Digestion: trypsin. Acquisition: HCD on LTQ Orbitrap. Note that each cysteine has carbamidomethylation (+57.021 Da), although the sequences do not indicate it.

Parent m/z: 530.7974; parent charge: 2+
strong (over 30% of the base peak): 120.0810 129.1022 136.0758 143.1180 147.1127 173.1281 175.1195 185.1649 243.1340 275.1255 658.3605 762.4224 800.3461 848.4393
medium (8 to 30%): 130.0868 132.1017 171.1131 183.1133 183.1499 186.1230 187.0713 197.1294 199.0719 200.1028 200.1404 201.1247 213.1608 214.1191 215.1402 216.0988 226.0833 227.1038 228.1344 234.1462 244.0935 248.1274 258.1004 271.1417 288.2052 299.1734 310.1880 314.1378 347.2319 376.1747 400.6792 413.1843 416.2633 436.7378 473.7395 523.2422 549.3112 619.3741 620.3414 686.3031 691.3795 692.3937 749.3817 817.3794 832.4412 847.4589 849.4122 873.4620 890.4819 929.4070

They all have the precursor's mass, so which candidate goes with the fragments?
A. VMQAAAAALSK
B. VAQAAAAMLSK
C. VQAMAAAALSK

Select B (VAQAAAAMLSK).

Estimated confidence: secure
Peak assignments:
129.1022	y1-18
130.0868	y1-17
143.1180	a2
147.1127	y1
171.1131	b2
214.1191	internal AAA
234.1462	y2
271.1417	internal AQA
299.1734	b3
347.2319	y3
436.7378	y9-18^2+
549.3112	y5
620.3414	y6
691.3795	y7
762.4224	y8
873.4620	y9-17
890.4819	y9